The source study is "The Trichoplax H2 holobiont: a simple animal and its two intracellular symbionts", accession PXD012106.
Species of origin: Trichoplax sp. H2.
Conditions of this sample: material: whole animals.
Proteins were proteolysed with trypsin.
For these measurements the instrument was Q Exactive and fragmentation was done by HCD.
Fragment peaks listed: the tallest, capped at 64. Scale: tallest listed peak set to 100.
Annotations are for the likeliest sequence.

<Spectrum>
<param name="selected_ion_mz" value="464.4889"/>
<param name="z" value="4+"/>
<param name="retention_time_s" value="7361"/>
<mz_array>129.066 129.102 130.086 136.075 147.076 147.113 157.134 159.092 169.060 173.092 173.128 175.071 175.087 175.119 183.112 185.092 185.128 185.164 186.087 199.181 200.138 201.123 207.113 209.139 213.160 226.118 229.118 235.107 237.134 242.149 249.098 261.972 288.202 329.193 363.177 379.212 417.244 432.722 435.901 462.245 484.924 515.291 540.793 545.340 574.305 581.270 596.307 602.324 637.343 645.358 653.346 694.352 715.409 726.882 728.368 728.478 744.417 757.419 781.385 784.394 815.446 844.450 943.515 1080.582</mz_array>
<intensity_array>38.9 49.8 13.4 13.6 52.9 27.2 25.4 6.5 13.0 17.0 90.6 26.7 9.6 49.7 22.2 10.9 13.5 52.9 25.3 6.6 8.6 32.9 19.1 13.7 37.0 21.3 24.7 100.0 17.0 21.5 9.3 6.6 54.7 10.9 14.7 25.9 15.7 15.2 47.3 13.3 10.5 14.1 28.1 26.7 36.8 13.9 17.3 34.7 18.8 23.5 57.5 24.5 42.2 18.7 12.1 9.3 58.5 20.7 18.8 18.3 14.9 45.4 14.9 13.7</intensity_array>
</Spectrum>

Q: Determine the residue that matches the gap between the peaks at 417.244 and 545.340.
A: The spacing comes out at 128.096. That corresponds to lysine (K), residue mass 128.095.

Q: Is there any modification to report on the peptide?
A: None.

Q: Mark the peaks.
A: y11++ 653.346 | y2 288.202 | a2 147.076 | y1 175.119 | y11+++ 435.901 | y7 844.450 | y9++ 540.793 | b2 175.071 | y4 545.340 | y6++ 379.212 | y6 757.419 | y12++ 726.882 | y13++ 784.394 | y10-NH3++ 596.307 | y3 417.244 | y8 943.515 | internal PQH 363.177 | y9 1080.582 | internal PQHV 462.245 | y12+++ 484.924

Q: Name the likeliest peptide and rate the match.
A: SSIDFPQHVSPDKEIR, probability 0.99